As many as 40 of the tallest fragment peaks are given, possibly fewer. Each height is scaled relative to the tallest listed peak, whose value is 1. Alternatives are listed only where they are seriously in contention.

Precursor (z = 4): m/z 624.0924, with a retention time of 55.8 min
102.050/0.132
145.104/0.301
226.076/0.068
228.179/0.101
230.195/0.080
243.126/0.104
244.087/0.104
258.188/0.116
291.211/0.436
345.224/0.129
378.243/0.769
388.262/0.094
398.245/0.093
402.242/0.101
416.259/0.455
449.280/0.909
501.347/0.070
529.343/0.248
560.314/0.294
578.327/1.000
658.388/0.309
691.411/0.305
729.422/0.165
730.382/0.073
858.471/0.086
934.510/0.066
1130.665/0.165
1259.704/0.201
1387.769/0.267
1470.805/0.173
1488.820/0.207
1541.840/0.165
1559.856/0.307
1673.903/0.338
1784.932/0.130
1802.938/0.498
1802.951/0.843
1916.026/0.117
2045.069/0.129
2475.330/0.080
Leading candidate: [+144.1021]-LSALEAEK[+144.1021]EQTANELEASK[+144.1021], 99%
Modifications: an iTRAQ 4-plex tag on the N-terminus, an iTRAQ 4-plex tag on K8 and an iTRAQ 4-plex tag on K19; Elemental formula: C98[13C]9H181N26[15N]3O38; Theoretical neutral mass: 2492.3335 Da; Intensity explained: 80%; Bonds covered: 17 of 18; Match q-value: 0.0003; Precursor neutral mass: 2492.340 Da
Annotation: 230.195 a1 | 291.211 y1 | 345.224 b2 | 378.243 y2 | 388.262 a3 | 398.245 b3-H2O | 416.259 b3 | 449.280 y3 | 529.343 b4 | 560.314 y4-H2O | 578.327 y4 | 658.388 b5 | 691.411 y5 | 729.422 b6 | 858.471 b7 | 934.510 y7 | 1130.665 b8 | 1259.704 b9 | 1387.769 b10 | 1470.805 b11-H2O | 1488.820 b11 | 1541.840 b12-H2O | 1559.856 b12 | 1673.903 b13 | 1784.932 b14-H2O | 1802.938 b14 | 1916.026 b15 | 2045.069 b16

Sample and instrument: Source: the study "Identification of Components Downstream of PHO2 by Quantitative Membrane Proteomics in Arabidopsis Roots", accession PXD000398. The sample was sourced from Arabidopsis thaliana. Experimental condition: material: root; fraction: SCX fraction 48. Enzyme used for proteolysis: trypsin. Which instrument? TripleTOF 5600.